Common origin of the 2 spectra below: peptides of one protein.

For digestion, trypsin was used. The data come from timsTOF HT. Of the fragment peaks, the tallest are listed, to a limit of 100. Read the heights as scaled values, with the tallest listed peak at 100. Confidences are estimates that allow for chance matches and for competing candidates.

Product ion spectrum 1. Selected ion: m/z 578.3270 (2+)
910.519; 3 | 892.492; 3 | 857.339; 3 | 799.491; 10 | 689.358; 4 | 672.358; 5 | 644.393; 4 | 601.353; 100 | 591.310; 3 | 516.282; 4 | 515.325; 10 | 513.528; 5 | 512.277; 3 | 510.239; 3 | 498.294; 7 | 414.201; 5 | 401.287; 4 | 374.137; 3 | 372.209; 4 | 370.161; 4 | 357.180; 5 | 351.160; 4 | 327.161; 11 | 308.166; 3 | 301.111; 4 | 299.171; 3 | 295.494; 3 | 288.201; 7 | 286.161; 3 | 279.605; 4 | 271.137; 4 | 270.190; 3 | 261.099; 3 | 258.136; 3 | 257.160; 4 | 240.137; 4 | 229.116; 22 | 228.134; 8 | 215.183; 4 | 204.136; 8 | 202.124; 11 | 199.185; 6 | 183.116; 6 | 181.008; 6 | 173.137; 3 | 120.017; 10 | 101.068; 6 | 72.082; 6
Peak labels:
  72.08 Imm-V
  229.12 b2
  270.19 y2-H2O
  288.20 y2
  299.17 internal LQG
  357.18 b3
  401.29 y3
  414.20 b4
  498.29 y4-NH3
  515.33 y4
  799.49 y7
  910.52 y8-NH3
Interpretation: DLQGVQNLLR, 0.99

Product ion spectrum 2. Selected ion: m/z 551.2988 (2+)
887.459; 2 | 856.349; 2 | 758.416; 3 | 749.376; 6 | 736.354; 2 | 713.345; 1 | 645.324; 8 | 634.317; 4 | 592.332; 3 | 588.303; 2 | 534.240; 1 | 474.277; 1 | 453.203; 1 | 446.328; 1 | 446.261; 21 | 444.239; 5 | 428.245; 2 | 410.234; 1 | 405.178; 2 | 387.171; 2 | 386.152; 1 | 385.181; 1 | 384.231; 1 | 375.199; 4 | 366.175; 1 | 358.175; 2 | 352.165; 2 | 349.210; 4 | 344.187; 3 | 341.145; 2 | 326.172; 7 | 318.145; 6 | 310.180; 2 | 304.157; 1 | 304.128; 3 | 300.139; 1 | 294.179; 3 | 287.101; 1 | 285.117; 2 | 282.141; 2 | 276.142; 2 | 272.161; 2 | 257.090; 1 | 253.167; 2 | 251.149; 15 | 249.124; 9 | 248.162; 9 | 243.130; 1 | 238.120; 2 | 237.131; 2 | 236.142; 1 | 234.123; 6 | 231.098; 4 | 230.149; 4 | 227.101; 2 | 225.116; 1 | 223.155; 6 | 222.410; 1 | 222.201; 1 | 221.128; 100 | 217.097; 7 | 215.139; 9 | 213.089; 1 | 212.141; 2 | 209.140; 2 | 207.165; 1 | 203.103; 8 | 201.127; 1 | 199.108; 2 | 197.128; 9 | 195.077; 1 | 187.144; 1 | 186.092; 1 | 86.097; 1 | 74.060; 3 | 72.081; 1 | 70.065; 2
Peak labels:
  72.08 Imm-V
  74.06 Imm-T
  86.10 Imm-L/I
  187.14 a2
  197.13 b2-H2O
  215.14 b2
  304.16 y2
  326.17 b3-H2O
  344.19 b3
  358.18 y3-NH3
  375.20 y3
  444.24 y8^2
  588.30 y5
  645.32 y6
  758.42 y7
  887.46 y8
Interpretation: ITELGNVAER, 0.99

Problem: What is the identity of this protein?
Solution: Spectrin alpha, erythrocytic 1 (SPTA1, A0ABI7X200, Felis catus).